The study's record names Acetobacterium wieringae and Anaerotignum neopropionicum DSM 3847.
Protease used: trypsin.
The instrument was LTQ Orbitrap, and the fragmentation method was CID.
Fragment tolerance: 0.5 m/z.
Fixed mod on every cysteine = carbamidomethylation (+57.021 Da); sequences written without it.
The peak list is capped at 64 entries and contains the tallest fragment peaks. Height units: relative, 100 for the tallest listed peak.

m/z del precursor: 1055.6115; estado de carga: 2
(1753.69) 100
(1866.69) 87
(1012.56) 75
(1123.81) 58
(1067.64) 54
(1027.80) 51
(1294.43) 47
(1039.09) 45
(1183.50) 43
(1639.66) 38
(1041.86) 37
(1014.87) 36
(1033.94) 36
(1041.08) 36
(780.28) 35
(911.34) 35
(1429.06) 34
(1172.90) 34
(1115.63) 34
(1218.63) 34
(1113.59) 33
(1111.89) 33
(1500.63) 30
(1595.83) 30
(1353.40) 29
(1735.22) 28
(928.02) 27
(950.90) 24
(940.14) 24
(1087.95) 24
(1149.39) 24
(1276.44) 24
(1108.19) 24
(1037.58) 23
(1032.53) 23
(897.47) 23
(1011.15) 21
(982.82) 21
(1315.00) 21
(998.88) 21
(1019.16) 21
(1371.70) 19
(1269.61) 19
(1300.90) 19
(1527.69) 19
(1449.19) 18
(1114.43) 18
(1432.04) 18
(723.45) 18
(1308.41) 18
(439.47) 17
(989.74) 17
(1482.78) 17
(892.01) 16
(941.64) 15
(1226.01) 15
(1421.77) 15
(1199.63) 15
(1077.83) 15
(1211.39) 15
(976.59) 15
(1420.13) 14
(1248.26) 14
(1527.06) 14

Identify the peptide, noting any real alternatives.
IQDSAIEELVTLNTLIIPK 99%

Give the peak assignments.
911.34  y8
1012.56  y9
1353.40  y12
1482.78  y13
1595.83  y14
998.88  y18++
1199.63  b11
1527.69  b14
1866.69  b17
1294.43  b12-H2O
1753.69  y16 or b16

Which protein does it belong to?
Ribose-phosphate pyrophosphokinase (prs_1, A0A1F2PN40, Acetobacterium wieringae), residues 263 to 281.

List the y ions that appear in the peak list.
y8, y9, y12, y13, y14 and y18.

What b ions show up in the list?
b11, b14 and b17.